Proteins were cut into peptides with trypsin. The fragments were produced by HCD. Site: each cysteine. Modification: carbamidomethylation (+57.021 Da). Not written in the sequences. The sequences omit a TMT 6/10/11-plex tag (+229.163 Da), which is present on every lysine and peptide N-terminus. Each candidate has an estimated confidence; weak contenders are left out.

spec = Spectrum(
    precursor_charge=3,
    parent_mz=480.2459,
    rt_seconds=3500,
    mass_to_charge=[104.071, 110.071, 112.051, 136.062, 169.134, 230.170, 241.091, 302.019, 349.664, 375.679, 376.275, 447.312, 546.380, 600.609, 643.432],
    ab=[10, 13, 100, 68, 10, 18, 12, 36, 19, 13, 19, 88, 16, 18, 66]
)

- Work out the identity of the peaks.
  376.275 = y1, 447.312 = y2, 546.380 = y3, 643.432 = y4, 349.664 = b3-H3PO4^2, 230.170 = tag ion

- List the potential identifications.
  RY(ph)S(ph)PVAK [0.99]

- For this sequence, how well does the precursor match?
  Error -2.0 ppm vs. calculated m/z 480.2469.

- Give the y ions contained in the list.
  y1, y2, y3 and y4.

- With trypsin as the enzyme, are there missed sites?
  Missed sites: 1, after R1.

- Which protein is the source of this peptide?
  Disks large homolog 4 (Dlg4, Q62108), residues 293 to 299.